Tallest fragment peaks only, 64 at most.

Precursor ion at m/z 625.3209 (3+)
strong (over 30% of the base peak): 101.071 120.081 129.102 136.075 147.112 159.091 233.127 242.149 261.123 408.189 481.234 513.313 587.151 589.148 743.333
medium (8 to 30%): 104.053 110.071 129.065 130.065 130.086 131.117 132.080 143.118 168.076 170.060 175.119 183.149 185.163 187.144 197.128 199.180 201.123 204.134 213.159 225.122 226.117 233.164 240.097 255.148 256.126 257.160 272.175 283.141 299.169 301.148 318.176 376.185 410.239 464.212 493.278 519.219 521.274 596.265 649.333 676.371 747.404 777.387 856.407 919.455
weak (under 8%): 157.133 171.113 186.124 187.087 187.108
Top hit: IQPYFIQQIFDYNGK
Conf.: very high
Calculated mass: 1872.9410 Da; Matched intensity: 45%; Bonds covered: 8 of 14; Residues whose order the peaks leave open: I1-Q2, P3-F5, I6-I9
Identified fragments: y1 (147.112), y2 (204.134), y3 (318.176), y4 (481.234), y5 (596.265), y6 (743.333), b2 (242.149), b5 (649.333), y1-H2O (129.102), y1-NH3 (130.086), y2-H2O (186.124), y2-NH3 (187.108), y3-NH3 (301.148), y4-NH3 (464.212), b2-NH3 (225.122), internal-IFD (376.185), internal-PYF (408.189), internal-PYFI (521.274), internal-PYFIQQ (777.387), Imm-Q (101.071), Imm-F (120.081), Imm-Y (136.075)

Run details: Proteins were digested with trypsin. Spectra were acquired on Q Exactive. Fragment peaks have been charge-reduced to 1+ wherever their charge could be determined.